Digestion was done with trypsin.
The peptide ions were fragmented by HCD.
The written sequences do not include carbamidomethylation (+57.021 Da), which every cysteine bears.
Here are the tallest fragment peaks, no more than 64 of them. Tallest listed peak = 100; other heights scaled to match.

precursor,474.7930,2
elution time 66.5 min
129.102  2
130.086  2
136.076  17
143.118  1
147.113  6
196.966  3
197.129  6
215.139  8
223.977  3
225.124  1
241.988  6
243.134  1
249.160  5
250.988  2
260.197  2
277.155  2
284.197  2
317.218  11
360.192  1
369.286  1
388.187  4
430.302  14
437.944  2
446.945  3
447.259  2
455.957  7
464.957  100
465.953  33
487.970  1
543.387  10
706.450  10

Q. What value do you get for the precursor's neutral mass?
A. That works out to 947.571 Da: (m/z − 1.00728) × 2.

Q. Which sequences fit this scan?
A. ELYLLGIK
Probability correct: 99%

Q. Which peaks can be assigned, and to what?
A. y1 +K 147.113; y2 +I 260.197; y3 +G 317.218; y4 +L 430.302; y5 +L 543.387; y6 +Y 706.450; b2 +EL 243.134; y1-H2O 129.102; y1-NH3 130.086; b2-H2O 225.124; b3-H2O 388.187; a2 215.139; internal LLG 284.197; internal YLLG 447.259; imm Y 136.076